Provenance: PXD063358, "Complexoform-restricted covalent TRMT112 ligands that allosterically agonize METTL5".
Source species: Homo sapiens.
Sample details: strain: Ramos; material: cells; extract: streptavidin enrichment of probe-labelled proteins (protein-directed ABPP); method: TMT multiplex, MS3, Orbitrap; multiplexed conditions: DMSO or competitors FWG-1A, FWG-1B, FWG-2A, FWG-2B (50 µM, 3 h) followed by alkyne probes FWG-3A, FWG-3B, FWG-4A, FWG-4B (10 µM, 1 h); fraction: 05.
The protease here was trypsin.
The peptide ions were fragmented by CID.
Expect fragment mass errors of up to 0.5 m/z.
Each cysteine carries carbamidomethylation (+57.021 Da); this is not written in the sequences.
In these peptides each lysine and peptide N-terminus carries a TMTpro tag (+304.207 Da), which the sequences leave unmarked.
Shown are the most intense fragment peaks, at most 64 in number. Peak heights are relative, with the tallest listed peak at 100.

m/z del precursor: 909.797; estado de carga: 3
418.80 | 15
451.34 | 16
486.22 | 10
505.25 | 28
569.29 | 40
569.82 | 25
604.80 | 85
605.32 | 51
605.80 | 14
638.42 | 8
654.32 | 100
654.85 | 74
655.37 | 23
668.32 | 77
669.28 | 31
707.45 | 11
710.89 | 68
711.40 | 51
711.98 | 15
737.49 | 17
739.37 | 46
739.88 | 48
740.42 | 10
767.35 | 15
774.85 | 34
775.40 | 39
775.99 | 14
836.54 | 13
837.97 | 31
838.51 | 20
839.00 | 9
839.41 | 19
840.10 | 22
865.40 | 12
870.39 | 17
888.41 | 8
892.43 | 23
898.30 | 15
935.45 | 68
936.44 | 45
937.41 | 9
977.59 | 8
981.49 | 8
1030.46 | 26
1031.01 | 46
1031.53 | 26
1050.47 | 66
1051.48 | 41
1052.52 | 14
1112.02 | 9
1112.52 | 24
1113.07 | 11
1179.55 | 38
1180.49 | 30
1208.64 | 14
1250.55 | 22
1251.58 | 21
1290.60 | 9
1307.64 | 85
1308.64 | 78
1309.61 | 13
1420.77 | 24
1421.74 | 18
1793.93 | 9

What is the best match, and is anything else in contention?
AVYVVDDAAVLGAEDPAVYGDSAR (confidence 0.99)

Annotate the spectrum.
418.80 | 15 b5^2
451.34 | 16 ?
486.22 | 10 ?
505.25 | 28 y5
569.29 | 40 b8^2
569.82 | 25 ?
604.80 | 85 b9^2
605.32 | 51 ?
605.80 | 14 ?
638.42 | 8 b3
654.32 | 100 y13^2
654.85 | 74 ?
655.37 | 23 ?
668.32 | 77 y6
669.28 | 31 y6+i
707.45 | 11 ?
710.89 | 68 y14^2
711.40 | 51 ?
711.98 | 15 ?
737.49 | 17 b4
739.37 | 46 ?
739.88 | 48 b12^2
740.42 | 10 ?
767.35 | 15 y7
774.85 | 34 ?
775.40 | 39 b13^2
775.99 | 14 ?
836.54 | 13 b5
837.97 | 31 ?
838.51 | 20 y8
839.00 | 9 ?
839.41 | 19 ?
840.10 | 22 ?
865.40 | 12 ?
870.39 | 17 ?
888.41 | 8 ?
892.43 | 23 ?
898.30 | 15 ?
935.45 | 68 y9
936.44 | 45 y9+i
937.41 | 9 ?
977.59 | 8 ?
981.49 | 8 b17^2
1030.46 | 26 ?
1031.01 | 46 b18^2
1031.53 | 26 ?
1050.47 | 66 y10
1051.48 | 41 y10+i
1052.52 | 14 ?
1112.02 | 9 ?
1112.52 | 24 b19^2
1113.07 | 11 ?
1179.55 | 38 y11
1180.49 | 30 y11+i
1208.64 | 14 b9
1250.55 | 22 y12
1251.58 | 21 y12+i
1290.60 | 9 y13-NH3
1307.64 | 85 y13 or b10
1308.64 | 78 ?
1309.61 | 13 ?
1420.77 | 24 b11 or y14
1421.74 | 18 ?
1793.93 | 9 ?

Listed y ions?
y5, y6, y7, y8, y9, y10, y11, y12, y13 and y14.